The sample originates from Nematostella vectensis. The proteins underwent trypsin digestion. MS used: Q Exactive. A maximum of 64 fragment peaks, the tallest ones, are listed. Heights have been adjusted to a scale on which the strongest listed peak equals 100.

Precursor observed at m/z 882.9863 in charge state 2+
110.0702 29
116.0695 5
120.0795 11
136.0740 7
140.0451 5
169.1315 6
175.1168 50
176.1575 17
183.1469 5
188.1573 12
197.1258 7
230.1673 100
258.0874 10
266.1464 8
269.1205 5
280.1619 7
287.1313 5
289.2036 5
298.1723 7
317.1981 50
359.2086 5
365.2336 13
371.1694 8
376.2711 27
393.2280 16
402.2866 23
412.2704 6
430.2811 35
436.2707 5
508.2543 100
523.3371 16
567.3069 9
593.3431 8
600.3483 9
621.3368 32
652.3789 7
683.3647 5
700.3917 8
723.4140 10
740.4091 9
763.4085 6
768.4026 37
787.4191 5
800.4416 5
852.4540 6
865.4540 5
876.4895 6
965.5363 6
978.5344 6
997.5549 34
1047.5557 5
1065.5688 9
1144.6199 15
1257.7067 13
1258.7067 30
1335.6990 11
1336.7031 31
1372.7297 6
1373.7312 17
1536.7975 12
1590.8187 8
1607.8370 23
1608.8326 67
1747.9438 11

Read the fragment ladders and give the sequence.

A precursor at m/z 882.9863 with charge 2+ means a neutral mass of 1763.958 Da.

y ladder from the C-terminus, baseline water + proton = 19.018:
y1 175.1168: +156.0990 = R
y ion 700.3917: +525.2749 = a gap, not read here
y ion 787.4191: +87.0274 = S
y ion 997.5549: +210.1358 = a gap that could be L/I + P
y ion 1144.6199: +147.0650 = F
y ion 1257.7067: +113.0868 = L/I
y ion 1372.7297: +115.0230 = D
Last y -> MH+ (whole peptide): 392.24 = Y with the terminal +229.16

b ions, from the N-terminus, starting at a proton (1.007):
b1 393.2280: +392.2207 = Y with the terminal +229.16
b2 508.2543: +115.0263 = D
b3 621.3368: +113.0825 = L/I
b4 768.4026: +147.0658 = F
b5 865.4540: +97.0514 = P
b6 978.5344: +113.0804 = L/I
b7 1065.5688: +87.0344 = S

Reading, N- to C-terminus: (tmt)-YDLFPLS[gap 525.2749]R (unresolved stretches are given as masses). Mass does not tell L from I, so L stands for either.

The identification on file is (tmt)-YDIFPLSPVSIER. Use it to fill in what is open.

- PVSIE: calculated 525.280, observed 525.2749
Calculated mass 1763.966 Da; observed 1763.958 Da.

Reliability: very strong
Annotated peaks:
- 120.0795: imm. F
- 136.0740: imm. Y
- 175.1168: y1
- 230.1673: whole tag
- 280.1619: internal-PLS-H2O
- 287.1313: y2-NH3
- 298.1723: internal-PLS
- 365.2336: a1
- 393.2280: b1
- 508.2543: b2
- 593.3431: a3
- 621.3368: b3
- 683.3647: y6-NH3
- 700.3917: y6
- 740.4091: a4
- 768.4026: b4
- 787.4191: y7
- 865.4540: b5
- 978.5344: b6
- 997.5549: y9
- 1047.5557: b7-H2O
- 1065.5688: b7
- 1144.6199: y10
- 1257.7067: y11
- 1372.7297: y12